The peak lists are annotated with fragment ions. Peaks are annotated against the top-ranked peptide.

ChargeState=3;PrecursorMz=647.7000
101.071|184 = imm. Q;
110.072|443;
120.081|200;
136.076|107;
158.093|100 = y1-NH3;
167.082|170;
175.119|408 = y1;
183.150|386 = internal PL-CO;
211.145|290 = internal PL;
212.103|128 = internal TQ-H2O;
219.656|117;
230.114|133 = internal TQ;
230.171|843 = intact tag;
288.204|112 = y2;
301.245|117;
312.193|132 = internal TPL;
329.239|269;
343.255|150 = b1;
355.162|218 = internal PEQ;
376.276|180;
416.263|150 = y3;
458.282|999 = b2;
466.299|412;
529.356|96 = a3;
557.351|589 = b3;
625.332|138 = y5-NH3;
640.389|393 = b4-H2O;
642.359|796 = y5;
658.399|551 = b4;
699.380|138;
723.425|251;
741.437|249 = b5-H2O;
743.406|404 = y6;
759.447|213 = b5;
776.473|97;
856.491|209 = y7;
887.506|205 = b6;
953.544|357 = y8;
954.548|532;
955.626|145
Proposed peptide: (tmt)-LDVTTQTPLTPEQLR (confidence 0.99)
Modified residues: a TMT 6/10/11-plex tag on the N-terminus
Formula: C82[13C]4H146N21[15N]O28
Monoisotopic mass: 1940.0781 Da
Precursor mass error: +0.0 ppm
Explained intensity: 73%
Protein match: Alanine--tRNA ligase, mitochondrial (AARS2, Q5JTZ9)
Residues: 664-678
Neutral mass: 1940.078 Da

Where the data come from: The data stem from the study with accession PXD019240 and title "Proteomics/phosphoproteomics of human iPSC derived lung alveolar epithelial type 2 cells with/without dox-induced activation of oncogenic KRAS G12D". The specimen is from Homo sapiens. Sample conditions: strain: iPSC line with NKX2-1 GFP and SFTPC tdTomato reporters; material: iPSC-derived alveolar epithelial type 2 cells; genotype: doxycycline-inducible KRAS G12D in AAVS1; extract: whole proteome; tmt mix: doxycycline vs vehicle. Digestion: trypsin. Instrument of acquisition: Q Exactive HF-X. These are deconvoluted peaks, so an ion of higher charge, the precursor included, can appear at its 1+ m/z.